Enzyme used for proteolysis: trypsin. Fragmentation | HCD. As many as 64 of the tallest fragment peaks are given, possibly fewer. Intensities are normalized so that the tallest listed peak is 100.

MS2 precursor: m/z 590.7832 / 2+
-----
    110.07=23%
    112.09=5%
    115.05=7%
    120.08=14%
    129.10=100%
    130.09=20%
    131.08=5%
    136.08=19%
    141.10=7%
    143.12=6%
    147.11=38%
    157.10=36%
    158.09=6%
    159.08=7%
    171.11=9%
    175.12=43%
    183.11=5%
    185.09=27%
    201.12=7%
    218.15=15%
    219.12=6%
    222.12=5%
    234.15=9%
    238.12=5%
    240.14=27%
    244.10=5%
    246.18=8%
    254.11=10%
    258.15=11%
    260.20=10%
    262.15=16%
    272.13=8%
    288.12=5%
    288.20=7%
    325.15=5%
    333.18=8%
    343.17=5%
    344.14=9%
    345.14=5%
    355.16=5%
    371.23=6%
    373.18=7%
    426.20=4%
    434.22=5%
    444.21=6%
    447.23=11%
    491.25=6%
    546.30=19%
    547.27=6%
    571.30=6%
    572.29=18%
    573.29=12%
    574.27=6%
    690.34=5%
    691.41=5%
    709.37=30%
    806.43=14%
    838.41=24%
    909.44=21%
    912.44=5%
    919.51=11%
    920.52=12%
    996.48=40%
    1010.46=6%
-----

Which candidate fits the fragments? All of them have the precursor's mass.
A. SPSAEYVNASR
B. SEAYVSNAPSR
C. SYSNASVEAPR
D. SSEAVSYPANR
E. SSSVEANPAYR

SPSAEYVNASR (A). In terms of matched b and y ions, the counts are 12 for A, 5 for B, 2 for C, 3 for D and 2 for E.

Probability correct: 99%
Fragment ions: 112.09 (imm. R-17), 136.08 (imm. Y), 157.10 (a2), 158.09 (y1-17), 175.12 (y1), 185.09 (b2), 254.11 (b3-18), 262.15 (y2), 272.13 (b3), 288.12 (internal SAE), 325.15 (b4-18), 343.17 (b4), 447.23 (y4), 546.30 (y5), 547.27 (y10^2), 709.37 (y6), 838.41 (y7), 909.44 (y8), 996.48 (y9)